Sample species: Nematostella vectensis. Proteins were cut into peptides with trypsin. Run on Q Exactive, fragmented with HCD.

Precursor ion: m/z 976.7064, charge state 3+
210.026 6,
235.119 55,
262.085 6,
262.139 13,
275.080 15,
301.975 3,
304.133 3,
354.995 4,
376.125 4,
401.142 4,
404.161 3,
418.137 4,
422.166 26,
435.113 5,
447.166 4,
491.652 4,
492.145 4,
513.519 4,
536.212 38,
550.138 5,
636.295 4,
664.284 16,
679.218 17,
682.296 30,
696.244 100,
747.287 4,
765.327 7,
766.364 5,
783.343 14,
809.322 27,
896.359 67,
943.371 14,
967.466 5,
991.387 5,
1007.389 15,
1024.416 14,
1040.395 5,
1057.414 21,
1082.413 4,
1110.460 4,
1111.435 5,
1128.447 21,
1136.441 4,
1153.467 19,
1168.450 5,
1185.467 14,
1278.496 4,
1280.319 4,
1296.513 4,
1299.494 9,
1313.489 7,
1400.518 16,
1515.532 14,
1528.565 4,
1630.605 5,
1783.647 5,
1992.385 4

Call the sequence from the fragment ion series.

The neutral mass calculated from the precursor m/z 976.7064 and charge 3+ is 2927.097 Da.

From the C-terminus, the y series, with water plus one proton (19.018) as its origin:
y2 262.139: +243.121 = a gap consistent with D + K, or R + S
y3 422.166: +160.027 = C(+57.02)
y4 536.212: +114.046 = N
y5 696.244: +160.032 = C(+57.02)
y6 809.322: +113.078 = L/I
y7 896.359: +87.037 = S
y8 1024.416: +128.057 = Q
y9 1153.467: +129.051 = E
y10 1313.489: +160.022 = C(+57.02)
y11 1400.518: +87.029 = S
y12 1515.532: +115.014 = D
Step from the last y ion to MH+: 1412.57 = an unassigned stretch

b series | from N-terminus | start H+ (1.007):
b2 235.119: +234.112 = a gap consistent with A + Y, or F + S, or H + P
b ion 682.296: +447.177 = an unassigned stretch
b ion 783.343: +101.047 = T
b ion 943.371: +160.028 = C(+57.02)
b ion 1057.414: +114.043 = N
b ion 1128.447: +71.033 = A
b ion 1185.467: +57.020 = G
b ion 1528.565: +343.098 = an unassigned stretch

Given the precursor mass, the b ion at 1185.467 and the y ion at 1515.532 break bonds that are 228.11 apart: a gap consistent with D + L/I, or E + V, or M + P

Combined: [gap 234.112][gap 447.177]TC[Carbamidomethyl]NAG[gap 228.11]DSC[Carbamidomethyl]EQSLC[Carbamidomethyl]NC[Carbamidomethyl][gap 243.121]. These steps give only the mass of each gap. I and L are not distinguished.

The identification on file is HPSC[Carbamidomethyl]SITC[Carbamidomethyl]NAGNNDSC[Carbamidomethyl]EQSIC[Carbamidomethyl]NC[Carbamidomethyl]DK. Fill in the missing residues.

Gap 234.112 -> HP (234.112)
Gap 447.177 -> SC[Carbamidomethyl]SI (447.179)
Gap 228.11 -> NN (228.086)
Gap 243.121 -> DK (243.122)
Whole peptide: calculated 2927.100 Da, measured 2927.097.

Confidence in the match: 0.99
Peak labels: 235.119 b(2); 262.085 int(TC[Carbamidomethyl]); 262.139 y(2); 275.080 int(C[Carbamidomethyl]N); 376.125 int(TC[Carbamidomethyl]N); 401.142 int(GNND); 404.161 y(3)-H2O; 418.137 int(C[Carbamidomethyl]EQ); 422.166 y(3); 435.113 int(C[Carbamidomethyl]NC[Carbamidomethyl]); 447.166 int(TC[Carbamidomethyl]NA); 536.212 y(4); 550.138 int(C[Carbamidomethyl]NC[Carbamidomethyl]D); 664.284 b(6)-H2O; 679.218 y(5)-NH3; 682.296 b(6); 696.244 y(5); 765.327 b(7)-H2O; 783.343 b(7); 809.322 y(6); 896.359 y(7); 943.371 b(8); 1007.389 y(8)-NH3; 1024.416 y(8); 1040.395 b(9)-NH3; 1057.414 b(9); 1111.435 b(10)-NH3; 1128.447 b(10); 1136.441 y(9)-NH3; 1153.467 y(9); 1168.450 b(11)-NH3; 1185.467 b(11); 1313.489 y(10); 1400.518 y(11); 1515.532 y(12); 1528.565 b(14); 1783.647 y(15)-NH3